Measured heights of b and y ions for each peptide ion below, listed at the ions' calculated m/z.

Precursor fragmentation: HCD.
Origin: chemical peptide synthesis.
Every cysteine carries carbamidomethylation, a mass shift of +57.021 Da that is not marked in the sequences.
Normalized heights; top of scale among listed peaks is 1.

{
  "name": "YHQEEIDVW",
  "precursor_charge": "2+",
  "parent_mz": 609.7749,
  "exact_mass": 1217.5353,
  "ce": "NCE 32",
  "peaks": [[205.097, 1.000, "y1"], [301.130, 0.360, "b2"], [304.166, 0.150, "y2"], [429.188, 0.290, "b3"], [458.196, 0.020, "b7^2+"], [558.231, 0.180, "b4"], [687.273, 0.460, "b5"], [800.357, 0.200, "b6"], [915.384, 1.000, "b7"], [1014.453, 0.300, "b8"]]
}

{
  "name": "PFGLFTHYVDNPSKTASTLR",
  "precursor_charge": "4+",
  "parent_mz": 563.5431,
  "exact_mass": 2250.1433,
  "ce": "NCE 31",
  "peaks": [[175.119, 0.120, "y1"], [245.128, 0.180, "b2"], [288.203, 0.020, "y2"], [302.150, 0.110, "b3"], [388.735, 0.090, "y7^2+"], [389.251, 0.060, "y3"], [400.708, 0.120, "b7^2+"], [415.234, 0.070, "b4"], [432.251, 0.020, "y8^2+"], [476.283, 0.270, "y4"], [480.777, 0.220, "y9^2+"], [482.240, 0.070, "b8^2+"], [530.274, 0.120, "y14^3+"], [531.774, 0.040, "b9^2+"], [537.799, 0.220, "y10^2+"], [547.320, 0.440, "y5"], [562.302, 0.040, "b5"], [563.957, 0.040, "y15^3+"], [589.287, 0.150, "b10^2+"], [595.312, 0.100, "y11^2+"], [612.979, 0.100, "y16^3+"], [644.846, 0.190, "y12^2+"], [646.309, 0.220, "b11^2+"], [648.367, 1.000, "y6"], [650.674, 0.040, "y17^3+"], [663.350, 0.040, "b6"], [669.681, 0.400, "y18^3+"], [694.835, 0.030, "b12^2+"], [718.704, 0.370, "y19^3+"], [726.378, 0.340, "y13^2+"], [776.462, 0.300, "y7"], [794.908, 0.160, "y14^2+"], [800.409, 0.080, "b7"], [845.431, 0.120, "y15^2+"], [863.495, 0.110, "y8"], [918.966, 0.060, "y16^2+"], [960.547, 0.100, "y9"], [963.472, 0.010, "b8"], [1074.590, 0.020, "y10"], [1177.568, 0.040, "b10"], [1189.617, 0.040, "y11"], [1288.686, 0.020, "y12"], [1291.611, 0.050, "b11"]]
}

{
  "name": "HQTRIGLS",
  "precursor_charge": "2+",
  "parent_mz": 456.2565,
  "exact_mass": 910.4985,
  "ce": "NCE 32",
  "peaks": [[106.050, 0.040, "y1"], [110.071, 1.000, "imm H"], [219.134, 0.030, "y2"], [262.140, 0.040, "b4^2+"], [266.125, 0.140, "b2"], [347.193, 0.110, "b6^2+"], [389.239, 0.010, "y4"], [403.735, 0.070, "b7^2+"], [523.274, 0.020, "b4"], [545.341, 0.050, "y5"], [646.388, 0.500, "y6"], [693.379, 0.030, "b6"], [774.447, 0.800, "y7"], [806.463, 0.020, "b7"]]
}

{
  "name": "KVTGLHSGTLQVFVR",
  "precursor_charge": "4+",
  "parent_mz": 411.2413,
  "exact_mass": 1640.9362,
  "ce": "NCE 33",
  "peaks": [[175.119, 0.470, "y1"], [211.132, 0.080, "y3^2+"], [228.171, 0.050, "b2"], [260.666, 0.020, "y4^2+"], [274.187, 0.340, "y2"], [318.695, 0.050, "b6^2+"], [362.211, 0.050, "b7^2+"], [390.722, 0.130, "b8^2+"], [421.256, 1.000, "y3"], [441.246, 0.480, "b9^2+"], [497.788, 0.180, "b10^2+"], [499.324, 0.050, "b5"], [520.324, 0.650, "y4"], [561.817, 0.060, "b11^2+"], [648.383, 0.070, "y5"], [723.415, 0.010, "b7"], [780.436, 0.020, "b8"], [881.484, 0.060, "b9"], [994.568, 0.040, "b10"]]
}

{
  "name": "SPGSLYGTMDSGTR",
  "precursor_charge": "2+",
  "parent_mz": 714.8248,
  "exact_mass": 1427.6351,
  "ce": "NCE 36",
  "peaks": [[175.119, 0.290, "y1"], [185.092, 0.230, "b2"], [242.114, 0.440, "b3"], [329.146, 0.210, "b4"], [333.188, 0.030, "y3"], [420.220, 0.750, "y4"], [442.230, 0.100, "b5"], [535.247, 0.100, "y5"], [666.288, 0.150, "y6"], [767.335, 0.140, "y7"], [824.357, 0.980, "y8"], [987.420, 1.000, "y9"], [1100.504, 0.330, "y10"], [1187.536, 0.190, "y11"], [1244.558, 0.340, "y12"]]
}

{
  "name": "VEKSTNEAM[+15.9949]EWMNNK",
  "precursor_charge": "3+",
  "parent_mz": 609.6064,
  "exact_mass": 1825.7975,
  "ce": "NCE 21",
  "peaks": [[147.113, 0.125, "y1"], [229.118, 0.312, "b2"], [261.156, 0.188, "y2"], [346.663, 0.125, "y5^2+"], [375.199, 0.375, "y3"], [394.693, 0.375, "b7^2+"], [430.211, 0.750, "b8^2+"], [484.702, 0.625, "y7^2+"], [503.729, 0.500, "b9^2+"], [506.239, 0.750, "y4"], [520.220, 0.375, "y8^2+"], [568.250, 0.562, "b10^2+"], [661.290, 0.250, "b11^2+"], [692.318, 0.812, "y5"], [735.803, 0.062, "y12^2+"], [783.832, 0.125, "b13^2+"], [788.378, 0.375, "b7"], [799.851, 0.688, "y13^2+"], [821.361, 1.000, "y6"], [859.416, 0.375, "b8"], [864.372, 0.312, "y14^2+"], [968.396, 0.812, "y7"], [1135.494, 0.188, "b10"]]
}

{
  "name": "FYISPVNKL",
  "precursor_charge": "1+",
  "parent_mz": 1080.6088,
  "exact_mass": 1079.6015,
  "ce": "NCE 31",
  "peaks": [[260.197, 0.080, "y2"], [311.139, 0.340, "b2"], [374.240, 0.390, "y3"], [424.223, 0.110, "b3"], [473.308, 0.070, "y4"], [511.255, 0.160, "b4"], [570.361, 1.000, "y5"], [608.308, 0.060, "b5"], [657.393, 0.380, "y6"], [707.376, 0.080, "b6"], [770.477, 0.090, "y7"], [949.514, 0.070, "b8"]]
}

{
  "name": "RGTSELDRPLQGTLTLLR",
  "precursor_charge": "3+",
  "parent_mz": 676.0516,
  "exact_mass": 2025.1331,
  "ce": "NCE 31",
  "peaks": [[158.092, 0.130, "b3^2+"], [175.119, 1.000, "y1"], [214.130, 0.020, "b2"], [266.130, 0.020, "b5^2+"], [288.203, 0.090, "y2"], [315.178, 0.030, "b3"], [401.287, 0.090, "y3"], [402.210, 0.040, "b4"], [458.236, 0.640, "b8^2+"], [502.335, 0.080, "y4"], [506.762, 0.020, "b9^2+"], [531.252, 0.240, "b5"], [556.345, 0.070, "y10^2+"], [563.304, 0.030, "b10^2+"], [615.419, 0.060, "y5"], [627.333, 0.070, "b11^2+"], [634.396, 0.760, "y11^2+"], [644.336, 0.150, "b6"], [655.844, 0.050, "b12^2+"], [691.909, 0.020, "y12^2+"], [706.368, 0.120, "b13^2+"], [716.466, 0.040, "y6"], [748.451, 0.240, "y13^2+"], [759.363, 0.440, "b7"], [762.910, 0.100, "b14^2+"], [773.488, 0.330, "y7"], [812.973, 0.050, "y14^2+"], [813.434, 0.300, "b15^2+"], [856.489, 0.190, "y15^2+"], [869.976, 0.390, "b16^2+"], [901.547, 0.200, "y8"], [907.013, 0.060, "y16^2+"], [926.518, 0.420, "b17^2+"], [935.523, 0.330, "y17^2+"], [1014.631, 0.040, "y9"], [1111.683, 0.340, "y10"]]
}

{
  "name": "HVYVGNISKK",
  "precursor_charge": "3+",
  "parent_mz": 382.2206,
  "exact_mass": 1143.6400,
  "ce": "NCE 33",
  "peaks": [[147.113, 0.240, "y1"], [237.135, 0.730, "b2"], [238.166, 0.020, "y4^2+"], [275.208, 0.190, "y2"], [362.240, 0.580, "y3"], [400.198, 1.000, "b3"], [475.324, 0.260, "y4"], [499.266, 0.210, "b4"], [499.775, 0.020, "b9^2+"], [556.288, 0.220, "b5"], [589.367, 0.060, "y5"], [646.388, 0.160, "y6"], [670.331, 0.130, "b6"], [745.457, 0.040, "y7"], [908.520, 0.010, "y8"]]
}

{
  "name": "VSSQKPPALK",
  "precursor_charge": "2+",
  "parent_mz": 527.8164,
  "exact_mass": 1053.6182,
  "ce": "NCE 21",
  "peaks": [[147.113, 0.270, "y1"], [187.108, 0.240, "b2"], [260.197, 0.060, "y2"], [391.250, 0.030, "y7^2+"], [402.198, 0.210, "b4"], [428.287, 0.030, "y4"], [434.766, 1.000, "y8^2+"], [454.764, 0.080, "b9^2+"], [478.282, 0.850, "y9^2+"], [525.340, 0.810, "y5"], [530.293, 0.260, "b5"], [653.434, 0.250, "y6"], [781.493, 0.080, "y7"], [795.436, 0.120, "b8"], [868.525, 0.260, "y8"], [908.520, 0.390, "b9"], [955.557, 0.040, "y9"]]
}

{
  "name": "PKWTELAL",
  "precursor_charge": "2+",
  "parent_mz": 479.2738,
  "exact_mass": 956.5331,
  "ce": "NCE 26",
  "peaks": [[132.102, 0.780, "y1"], [203.139, 0.760, "y2"], [226.155, 0.190, "b2"], [316.223, 0.060, "y3"], [321.666, 0.010, "b5^2+"], [378.208, 0.190, "b6^2+"], [412.234, 0.080, "b3"], [413.727, 0.270, "b7^2+"], [445.266, 0.030, "y4"], [513.282, 0.070, "b4"], [642.325, 0.310, "b5"], [732.393, 0.030, "y6"], [755.409, 0.800, "b6"], [826.446, 1.000, "b7"], [860.488, 0.080, "y7"]]
}

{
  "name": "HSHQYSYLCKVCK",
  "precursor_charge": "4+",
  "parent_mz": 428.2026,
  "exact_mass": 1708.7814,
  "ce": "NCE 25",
  "peaks": [[136.075, 0.590, "imm Y"], [147.113, 0.150, "y1"], [181.582, 0.300, "b3^2+"], [225.098, 0.150, "b2"], [245.611, 0.650, "b4^2+"], [307.143, 0.310, "y2"], [327.143, 0.220, "b5^2+"], [347.672, 0.180, "y5^2+"], [362.157, 0.420, "b3"], [370.659, 0.350, "b6^2+"], [404.214, 0.240, "y6^2+"], [406.212, 0.530, "y3"], [407.532, 0.040, "y9^3+"], [450.218, 0.140, "y10^3+"], [452.191, 0.400, "b7^2+"], [485.746, 0.320, "y7^2+"], [490.216, 0.240, "b4"], [508.733, 0.180, "b8^2+"], [521.899, 0.030, "b12^3+"], [524.915, 0.270, "y12^3+"], [529.262, 1.000, "y8^2+"], [534.307, 0.350, "y4"], [610.794, 0.740, "y9^2+"], [674.823, 0.160, "y10^2+"], [694.337, 0.500, "y5"], [740.311, 0.100, "b6"], [807.422, 0.230, "y6"], [903.374, 0.140, "b7"], [1016.458, 0.100, "b8"], [1057.517, 0.090, "y8"]]
}

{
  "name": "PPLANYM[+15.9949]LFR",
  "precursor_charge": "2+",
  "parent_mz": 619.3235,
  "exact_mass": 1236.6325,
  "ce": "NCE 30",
  "peaks": [[175.119, 0.390, "y1"], [195.113, 0.150, "b2"], [308.197, 0.220, "b3"], [322.187, 0.080, "y2"], [373.189, 0.030, "y5^2+"], [379.234, 0.170, "b4"], [435.271, 0.120, "y3"], [493.277, 0.040, "b5"], [522.271, 0.030, "y8^2+"], [570.797, 1.000, "y9^2+"], [582.307, 0.090, "y4"], [656.340, 0.030, "b6"], [745.370, 0.160, "y5"], [803.376, 0.040, "b7"], [859.413, 0.270, "y6"], [916.460, 0.090, "b8"], [930.450, 0.650, "y7"], [1043.534, 0.360, "y8"], [1140.587, 0.480, "y9"]]
}

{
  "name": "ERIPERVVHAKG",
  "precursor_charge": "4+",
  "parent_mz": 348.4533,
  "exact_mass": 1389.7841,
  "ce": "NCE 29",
  "peaks": [[204.134, 0.330, "y2"], [206.619, 0.160, "y4^2+"], [256.161, 0.070, "y7^3+"], [275.171, 0.470, "y3"], [286.151, 0.740, "b2"], [331.526, 0.190, "y9^3+"], [372.881, 0.150, "b9^3+"], [383.738, 0.050, "y7^2+"], [391.219, 1.000, "b6^2+"], [399.235, 0.310, "b3"], [412.230, 0.250, "y4"], [440.754, 0.460, "b7^2+"], [448.259, 0.150, "y8^2+"], [490.288, 0.750, "b8^2+"], [496.785, 0.390, "y9^2+"], [558.817, 0.140, "b9^2+"], [594.336, 0.080, "b10^2+"], [625.330, 0.080, "b5"]]
}